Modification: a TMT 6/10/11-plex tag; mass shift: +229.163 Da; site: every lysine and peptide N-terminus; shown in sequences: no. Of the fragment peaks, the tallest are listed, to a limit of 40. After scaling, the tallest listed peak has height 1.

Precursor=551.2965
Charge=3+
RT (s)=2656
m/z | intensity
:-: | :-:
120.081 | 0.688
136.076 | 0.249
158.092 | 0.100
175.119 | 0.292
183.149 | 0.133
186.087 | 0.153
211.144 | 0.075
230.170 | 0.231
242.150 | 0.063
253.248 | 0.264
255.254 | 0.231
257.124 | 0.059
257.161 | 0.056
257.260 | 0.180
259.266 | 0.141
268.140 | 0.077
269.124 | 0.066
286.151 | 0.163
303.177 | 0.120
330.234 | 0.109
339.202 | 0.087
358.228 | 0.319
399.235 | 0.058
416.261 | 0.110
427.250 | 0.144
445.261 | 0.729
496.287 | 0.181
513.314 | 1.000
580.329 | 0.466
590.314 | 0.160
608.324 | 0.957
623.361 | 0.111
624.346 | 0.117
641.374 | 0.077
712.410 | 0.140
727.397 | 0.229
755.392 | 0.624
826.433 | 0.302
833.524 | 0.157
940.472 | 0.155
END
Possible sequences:
  QSYFANAQPLQR (confidence 99%)
Modified residues: only the fixed ones
Molecular formula: C71[13C]4H115N20[15N]O21
Error: -0.3 ppm
Bonds covered: 11 of 11
Order taken from the database: none
Fragment ions:
F immonium 120.081
Y immonium 136.076
y1-17 158.092
y1 175.119
internal-PL-28 183.149
internal-AN 186.087
internal-PL 211.144
whole tag 230.170
internal-LQ 242.150
internal-ANA 257.124
y4^2+ 257.161
y2-17 286.151
y2 303.177
a1 330.234
internal-QPL 339.202
b1 358.228
y3-17 399.235
y3 416.261
b2-18 427.250
b2 445.261
y4-17 496.287
y4 513.314
a3 580.329
b3-18 590.314
b3 608.324
y5-17 624.346
y5 641.374
y6 712.410
a4 727.397
b4 755.392
b5 826.433
b6 940.472

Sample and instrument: The sample was prepared from Lathyrus oleraceus subsp. oleraceus. The sample: material: seed protein isolate. Protease: trypsin. For these measurements the instrument was Q Exactive.